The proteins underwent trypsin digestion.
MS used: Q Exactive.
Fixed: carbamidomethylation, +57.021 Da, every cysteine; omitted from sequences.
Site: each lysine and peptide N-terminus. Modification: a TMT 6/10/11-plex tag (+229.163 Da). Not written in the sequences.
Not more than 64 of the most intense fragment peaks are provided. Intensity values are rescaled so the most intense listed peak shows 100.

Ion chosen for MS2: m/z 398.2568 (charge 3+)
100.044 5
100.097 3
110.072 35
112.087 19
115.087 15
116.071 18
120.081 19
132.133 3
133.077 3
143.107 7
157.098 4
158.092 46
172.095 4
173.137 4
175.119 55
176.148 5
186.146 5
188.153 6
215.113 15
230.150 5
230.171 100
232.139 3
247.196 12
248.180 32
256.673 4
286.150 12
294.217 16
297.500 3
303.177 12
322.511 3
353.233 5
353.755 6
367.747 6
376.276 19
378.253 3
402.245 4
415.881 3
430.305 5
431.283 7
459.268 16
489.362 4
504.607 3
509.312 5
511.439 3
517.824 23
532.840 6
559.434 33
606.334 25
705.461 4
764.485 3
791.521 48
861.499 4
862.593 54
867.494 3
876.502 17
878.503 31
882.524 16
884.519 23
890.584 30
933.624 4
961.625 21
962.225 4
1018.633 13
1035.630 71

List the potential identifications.
* KFGVAGR [0.99]

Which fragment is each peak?
112.087 immonium R-NH3
120.081 immonium F
158.092 y1-NH3
175.119 y1
215.113 y2-NH3
230.171 whole tag
232.139 y2
286.150 y3-NH3
294.217 b1++
303.177 y3
367.747 b2++
402.245 y4
459.268 y5
559.434 a1
606.334 y6
791.521 b3
862.593 a4
890.584 b4
933.624 a5
961.625 b5
1018.633 b6

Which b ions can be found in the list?
b1, b2, b3, b4, b5 and b6.

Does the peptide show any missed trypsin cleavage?
n = 1; after K1.

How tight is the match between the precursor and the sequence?
-0.7 ppm, based on a calculated m/z of 398.2571.